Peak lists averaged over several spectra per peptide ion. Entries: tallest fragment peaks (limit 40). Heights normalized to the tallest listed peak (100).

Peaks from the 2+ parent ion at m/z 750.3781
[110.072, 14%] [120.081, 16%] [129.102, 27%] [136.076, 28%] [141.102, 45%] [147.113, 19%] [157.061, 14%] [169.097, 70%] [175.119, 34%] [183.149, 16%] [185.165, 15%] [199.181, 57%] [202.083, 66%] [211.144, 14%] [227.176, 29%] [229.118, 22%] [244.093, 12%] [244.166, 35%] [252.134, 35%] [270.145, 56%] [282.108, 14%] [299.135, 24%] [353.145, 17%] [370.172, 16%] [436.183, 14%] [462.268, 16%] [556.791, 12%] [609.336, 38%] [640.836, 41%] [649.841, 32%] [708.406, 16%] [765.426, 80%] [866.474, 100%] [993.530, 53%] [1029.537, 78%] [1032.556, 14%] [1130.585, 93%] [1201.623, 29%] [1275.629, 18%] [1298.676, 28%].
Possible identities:
1. SNPATYTGVFTSVR: 0.99
Formula: C66H102N18O22
Monoisotopic mass: 1498.7416 Da
Bonds covered: 10 of 13
Order not shown by the fragments: S1-N2, T11-V13
Explained peaks:
[110.072, 14%](n/a) [120.081, 16%](immonium F) [129.102, 27%](n/a) [136.076, 28%](immonium Y) [141.102, 45%](internal PA-CO) [147.113, 19%](n/a) [157.061, 14%](n/a) [169.097, 70%](internal PA) [175.119, 34%](y1) [183.149, 16%](n/a) [185.165, 15%](n/a) [199.181, 57%](n/a) [202.083, 66%](b2) [211.144, 14%](n/a) [227.176, 29%](n/a) [229.118, 22%](n/a) [244.093, 12%](n/a) [244.166, 35%](n/a) [252.134, 35%](internal PAT-H2O) [270.145, 56%](internal PAT) [282.108, 14%](b3-NH3) [299.135, 24%](b3) [353.145, 17%](b4-NH3) [370.172, 16%](b4) [436.183, 14%](n/a) [462.268, 16%](y4) [556.791, 12%](y10-H2O^2) [609.336, 38%](y5) [640.836, 41%](y12-H2O^2) [649.841, 32%](y12^2) [708.406, 16%](y6) [765.426, 80%](y7) [866.474, 100%](y8) [993.530, 53%](n/a) [1029.537, 78%](y9) [1032.556, 14%](n/a) [1130.585, 93%](y10) [1201.623, 29%](y11) [1275.629, 18%](n/a) [1298.676, 28%](y12).

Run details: The sample was taken from Escherichia coli. Tandem mass spectra were obtained by HCD.